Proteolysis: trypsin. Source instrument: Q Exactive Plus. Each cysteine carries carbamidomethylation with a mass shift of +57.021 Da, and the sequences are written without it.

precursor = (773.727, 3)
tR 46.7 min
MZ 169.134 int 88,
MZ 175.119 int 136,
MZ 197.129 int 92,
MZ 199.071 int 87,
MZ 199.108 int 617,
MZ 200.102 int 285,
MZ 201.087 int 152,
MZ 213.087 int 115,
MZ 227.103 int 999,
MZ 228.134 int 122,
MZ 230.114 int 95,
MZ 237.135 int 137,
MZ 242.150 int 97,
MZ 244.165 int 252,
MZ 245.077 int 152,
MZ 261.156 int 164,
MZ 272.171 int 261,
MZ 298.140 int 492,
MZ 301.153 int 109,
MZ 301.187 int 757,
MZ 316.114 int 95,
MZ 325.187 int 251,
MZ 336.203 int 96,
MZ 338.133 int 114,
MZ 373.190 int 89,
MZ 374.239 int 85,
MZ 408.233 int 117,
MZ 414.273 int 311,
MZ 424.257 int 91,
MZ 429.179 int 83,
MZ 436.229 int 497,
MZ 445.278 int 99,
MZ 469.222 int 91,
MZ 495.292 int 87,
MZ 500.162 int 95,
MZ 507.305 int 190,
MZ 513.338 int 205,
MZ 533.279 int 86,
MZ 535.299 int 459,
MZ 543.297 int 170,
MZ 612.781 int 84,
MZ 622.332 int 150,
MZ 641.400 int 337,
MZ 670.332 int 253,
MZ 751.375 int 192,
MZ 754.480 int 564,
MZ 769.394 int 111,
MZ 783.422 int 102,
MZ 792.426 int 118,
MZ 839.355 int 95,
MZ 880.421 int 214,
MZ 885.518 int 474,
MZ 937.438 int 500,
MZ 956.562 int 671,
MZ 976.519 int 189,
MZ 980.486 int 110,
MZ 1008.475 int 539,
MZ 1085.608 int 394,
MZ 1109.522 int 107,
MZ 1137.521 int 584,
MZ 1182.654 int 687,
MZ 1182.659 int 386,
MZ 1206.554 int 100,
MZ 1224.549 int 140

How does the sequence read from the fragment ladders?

The precursor, m/z 773.727 with charge state 3+, has neutral mass 2318.159 Da.

y ions read from the C-terminal end; the starting point is water plus a proton (19.018):
y2 244.165: +225.147 = maybe K + P; order not shown
y3 301.187: +57.022 = G
y4 414.273: +113.086 = L/I
y5 513.338: +99.065 = V
y6 641.400: +128.062 = Q
y7 754.480: +113.080 = L/I
y8 885.518: +131.038 = M
y9 956.562: +71.044 = A
y10 1085.608: +129.046 = E
y11 1182.654: +97.046 = P
Difference between MH+ and the last y ion: 1136.51 = a stretch of undetermined residues

b ladder, read from the N-terminal end, beginning with a proton (1.007):
b2 200.102: +199.095 = maybe A + Q; order not shown
b4 436.229: +236.127 = maybe H + V; order not shown
b5 535.299: +99.070 = V
b6 622.332: +87.033 = S
b7 751.375: +129.043 = E
b8 880.421: +129.046 = E
b9 937.438: +57.017 = G
b10 1008.475: +71.037 = A
b11 1137.521: +129.046 = E

From these steps alone: [gap 199.095][gap 236.127]VSEEGAEPEAMLQVLG[gap 225.147]. Each L may be isoleucine.

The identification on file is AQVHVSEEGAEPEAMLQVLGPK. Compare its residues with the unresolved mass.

199.095 = AQ (calculated 199.096)
236.127 = VH (calculated 236.127)
225.147 = PK (calculated 225.148)
Its calculated mass is 2318.158 Da, and the precursor gives 2318.159.

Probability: 99%
Identified fragments:
199.11,EP-CO internal
200.10,b2
201.09,AE internal
227.10,EP internal
228.13,QV internal
237.14,VH internal
242.15,LQ internal
244.17,y2
298.14,AEP internal
301.19,y3
316.11,EEG internal
336.20,VHV internal
373.19,MLQ internal
408.23,a4
414.27,y4
429.18,PEAM internal
436.23,b4
469.22,b9(2+)
507.31,a5
513.34,y5
535.30,b5
543.30,y10(2+)
622.33,b6
641.40,y6
751.38,b7
754.48,y7
880.42,b8
885.52,y8
937.44,b9
956.56,y9
980.49,a10
1008.48,b10
1085.61,y10
1109.52,a11
1137.52,b11
1182.65,y11